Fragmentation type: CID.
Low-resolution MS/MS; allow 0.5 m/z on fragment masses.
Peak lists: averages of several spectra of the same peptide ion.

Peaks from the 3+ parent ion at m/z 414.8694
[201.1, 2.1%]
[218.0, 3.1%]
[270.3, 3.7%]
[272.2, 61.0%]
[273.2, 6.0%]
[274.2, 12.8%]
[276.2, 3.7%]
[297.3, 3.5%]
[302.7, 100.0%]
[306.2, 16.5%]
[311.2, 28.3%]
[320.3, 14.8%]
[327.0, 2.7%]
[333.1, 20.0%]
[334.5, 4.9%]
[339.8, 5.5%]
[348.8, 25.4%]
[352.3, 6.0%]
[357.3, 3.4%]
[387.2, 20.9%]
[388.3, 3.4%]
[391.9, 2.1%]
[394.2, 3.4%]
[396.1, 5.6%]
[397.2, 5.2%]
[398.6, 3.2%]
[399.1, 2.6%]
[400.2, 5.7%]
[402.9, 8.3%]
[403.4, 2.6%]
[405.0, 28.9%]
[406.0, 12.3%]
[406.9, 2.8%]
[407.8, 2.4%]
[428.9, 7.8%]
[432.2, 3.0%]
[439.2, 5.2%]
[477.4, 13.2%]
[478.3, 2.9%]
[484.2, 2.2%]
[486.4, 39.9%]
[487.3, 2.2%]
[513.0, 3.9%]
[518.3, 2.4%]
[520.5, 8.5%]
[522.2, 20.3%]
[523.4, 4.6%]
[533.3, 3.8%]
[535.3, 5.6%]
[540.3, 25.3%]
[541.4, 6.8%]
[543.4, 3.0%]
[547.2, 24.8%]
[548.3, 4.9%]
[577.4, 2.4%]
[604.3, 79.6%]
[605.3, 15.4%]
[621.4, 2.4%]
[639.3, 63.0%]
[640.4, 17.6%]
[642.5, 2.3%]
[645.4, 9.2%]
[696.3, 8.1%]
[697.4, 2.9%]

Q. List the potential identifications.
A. KFYTVGC(+57.02)DPR
Probability correct: 99%

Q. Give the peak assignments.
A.
y5²⁺ 302.7
y5 604.3
b5 639.3
y2 272.2
b8²⁺ 486.4
b5-H2O²⁺ 311.2
b6²⁺ 348.8
b4 540.3
y4 547.2
y3 387.2
b4-H2O 522.2
b5 M+1 640.4
y5 M+1 605.3
b5²⁺ 320.3
b8-H2O²⁺ 477.4
y4²⁺ 274.2
y7²⁺ 402.9
b6 696.3
b4 M+1 541.4
b3 439.2
y4 M+1 548.3
b2 276.2
y3 M+1 388.3
b6 M+1 697.4
y8²⁺ 484.2

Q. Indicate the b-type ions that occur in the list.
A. b2, b3, b4, b5, b6 and b8.

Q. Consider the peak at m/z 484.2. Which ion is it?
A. The identity of the m/z 484.2 peak is y8²⁺: the last 8 residues (YTVGCDPR), charge 2+.